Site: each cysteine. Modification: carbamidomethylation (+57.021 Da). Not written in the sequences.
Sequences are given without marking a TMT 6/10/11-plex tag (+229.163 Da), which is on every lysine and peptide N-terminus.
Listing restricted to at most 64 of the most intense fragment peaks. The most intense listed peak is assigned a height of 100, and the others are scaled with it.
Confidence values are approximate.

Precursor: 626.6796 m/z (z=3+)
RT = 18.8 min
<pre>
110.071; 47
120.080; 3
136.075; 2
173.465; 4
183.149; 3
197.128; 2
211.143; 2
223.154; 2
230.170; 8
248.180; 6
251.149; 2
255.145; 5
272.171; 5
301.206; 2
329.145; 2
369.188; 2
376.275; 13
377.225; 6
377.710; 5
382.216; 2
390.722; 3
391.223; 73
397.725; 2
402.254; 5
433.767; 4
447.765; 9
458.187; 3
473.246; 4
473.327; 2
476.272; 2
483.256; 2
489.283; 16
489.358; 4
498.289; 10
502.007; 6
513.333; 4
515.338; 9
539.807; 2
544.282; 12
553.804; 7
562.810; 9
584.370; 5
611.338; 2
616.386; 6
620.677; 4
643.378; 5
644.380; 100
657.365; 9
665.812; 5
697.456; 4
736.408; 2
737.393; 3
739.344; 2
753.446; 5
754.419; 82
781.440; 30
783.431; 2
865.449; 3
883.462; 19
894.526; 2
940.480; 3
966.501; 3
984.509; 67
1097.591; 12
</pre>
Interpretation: ATLEHITEPLASNPR (prob. 99%)
Modifications: only the fixed ones | Elemental formula: C79[13C]4H137N22[15N]O26 | Calculated monoisotopic mass: 1877.0210 Da | Precursor mass error: -2.1 ppm | Bonds covered: 12 of 14 | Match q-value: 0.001 | Protein: Carboxylic ester hydrolase (CTHT_0019650, G0S349) | Location: 19-33 | Organism: Chaetomium thermophilum | Order taken from the database: S12-N13, P14-R15
Peak assignments:
H immonium	110.071
internal PL-CO	183.149
internal PL	211.143
internal HI-CO	223.154
tag ion	230.170
internal HI	251.149
y2-NH3	255.145
y2	272.171
b1	301.206
y3-NH3	369.188
y7^2	377.710
b5-H2O^2	382.216
b5^2	391.223
b2	402.254
b6^2	447.765
y4	473.246
internal PLASN	483.256
b7-H2O^2	489.283
b7^2	498.289
b3	515.338
y5	544.282
b8-H2O^2	553.804
b8^2	562.810
b9^2	611.338
a4	616.386
precursor-H2O^3	620.677
b4	644.380
y6	657.365
y7-H2O	736.408
y7-NH3	737.393
a5	753.446
y7	754.419
b5	781.440
y8-H2O	865.449
y8	883.462
b6	894.526
y9-H2O	966.501
y9	984.509
y10	1097.591

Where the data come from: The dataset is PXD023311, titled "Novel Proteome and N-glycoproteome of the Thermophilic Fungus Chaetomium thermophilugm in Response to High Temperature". Organism(s): Thermochaetoides thermophila. Sample details: strain: CGMCC 3.17990; material: mycelium; medium: CCM medium; time: 3 days growth; temperature: 30, 50 and 55 °C mixed in one TMT set; fraction: 3. Protease for the digest: trypsin. Spectra were acquired by HCD fragmentation; the instrument was Q Exactive Plus.